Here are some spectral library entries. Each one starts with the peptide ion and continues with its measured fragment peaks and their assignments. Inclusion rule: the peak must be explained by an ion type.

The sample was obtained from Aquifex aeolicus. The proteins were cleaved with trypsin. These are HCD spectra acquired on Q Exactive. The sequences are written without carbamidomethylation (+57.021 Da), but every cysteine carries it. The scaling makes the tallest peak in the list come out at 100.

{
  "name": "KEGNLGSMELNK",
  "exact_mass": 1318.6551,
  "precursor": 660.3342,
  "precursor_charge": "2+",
  "peaks": [[240.135, 57, "b2-18"], [261.156, 74, "y2"], [412.185, 39, "b4-17"], [651.831, 74, "precursor-17^2"], [778.376, 77, "y7"], [946.434, 62, "b9"], [1059.509, 44, "b10"], [1062.524, 100, "y10"], [1173.560, 47, "b11"], [1174.557, 61, "y11-17"], [1191.574, 79, "y11"]]
}
Certainty: near certain

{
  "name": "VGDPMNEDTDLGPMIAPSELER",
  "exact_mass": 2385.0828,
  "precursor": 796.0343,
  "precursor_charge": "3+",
  "peaks": [[171.113, 4, "LG internal"], [175.119, 9, "y1"], [201.105, 9, "PM-28 internal"], [229.100, 11, "PM internal"], [272.125, 4, "b3"], [365.690, 16, "y6^2"], [413.222, 4, "PMIA internal"], [472.183, 4, "PMNE internal"], [500.217, 5, "b5"], [571.797, 8, "y10^2"], [587.213, 4, "PMNED internal"], [614.258, 5, "b6"], [633.320, 7, "y5"], [730.373, 100, "y6"], [743.302, 6, "b7"], [801.409, 68, "y7"], [914.495, 34, "y8"], [1045.533, 10, "y9"], [1074.403, 15, "b10"], [1142.589, 13, "y10"], [1187.495, 5, "b11"], [1199.600, 11, "y11"], [1244.509, 28, "b12"], [1472.601, 7, "b14"]]
}
Certainty: near certain